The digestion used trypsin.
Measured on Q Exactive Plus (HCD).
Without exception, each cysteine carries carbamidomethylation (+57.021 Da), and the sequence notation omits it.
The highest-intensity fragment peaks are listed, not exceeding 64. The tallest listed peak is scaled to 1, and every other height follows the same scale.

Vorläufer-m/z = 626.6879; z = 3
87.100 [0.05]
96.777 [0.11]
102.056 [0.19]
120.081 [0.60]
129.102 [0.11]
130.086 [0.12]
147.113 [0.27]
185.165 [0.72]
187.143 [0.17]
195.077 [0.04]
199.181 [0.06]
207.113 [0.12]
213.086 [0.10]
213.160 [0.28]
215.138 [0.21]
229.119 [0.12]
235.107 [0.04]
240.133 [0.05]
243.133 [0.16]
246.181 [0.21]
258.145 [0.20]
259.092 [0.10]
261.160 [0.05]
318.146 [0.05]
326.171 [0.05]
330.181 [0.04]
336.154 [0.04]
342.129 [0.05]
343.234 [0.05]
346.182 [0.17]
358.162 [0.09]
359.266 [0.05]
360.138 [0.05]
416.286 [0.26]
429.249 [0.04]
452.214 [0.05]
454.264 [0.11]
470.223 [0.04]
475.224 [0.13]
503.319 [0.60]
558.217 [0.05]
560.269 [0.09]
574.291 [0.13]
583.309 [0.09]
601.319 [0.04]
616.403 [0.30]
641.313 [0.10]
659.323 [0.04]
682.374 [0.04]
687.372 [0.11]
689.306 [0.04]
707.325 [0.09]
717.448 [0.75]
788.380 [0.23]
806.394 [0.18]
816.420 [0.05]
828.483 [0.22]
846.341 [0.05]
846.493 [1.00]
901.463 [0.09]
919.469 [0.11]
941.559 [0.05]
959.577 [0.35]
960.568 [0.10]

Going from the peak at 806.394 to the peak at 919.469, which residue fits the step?
The spacing comes out at 113.075. That corresponds to leucine or isoleucine (L/I), residue mass 113.084.

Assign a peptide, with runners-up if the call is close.
- LVEETSFLIETLSGLVK - high

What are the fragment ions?
102.056 -> immonium E, 120.081 -> immonium F, 129.102 -> y1-H2O, 130.086 -> y1-NH3, 147.113 -> y1, 185.165 -> a2, 187.143 -> internal-TL-CO, 207.113 -> internal-SF-CO, 213.160 -> b2, 215.138 -> internal-TL, 229.119 -> internal-VE, 235.107 -> internal-SF, 240.133 -> internal-LSG-H2O, 243.133 -> internal-IE, 246.181 -> y2, 258.145 -> internal-LSG, 259.092 -> internal-EE, 261.160 -> internal-FL, 318.146 -> internal-TSF-H2O, 336.154 -> internal-TSF, 342.129 -> internal-EET-H2O, 358.162 -> internal-VEE, 359.266 -> y3, 360.138 -> internal-EET, 416.286 -> y4, 503.319 -> y5, 616.403 -> y6, 641.313 -> b6-H2O, 659.323 -> b6, 717.448 -> y7, 788.380 -> b7-H2O, 806.394 -> b7, 828.483 -> y8-H2O, 846.493 -> y8, 901.463 -> b8-H2O, 919.469 -> b8, 941.559 -> y9-H2O, 959.577 -> y9

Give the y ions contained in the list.
y1, y2, y3, y4, y5, y6, y7, y8 and y9.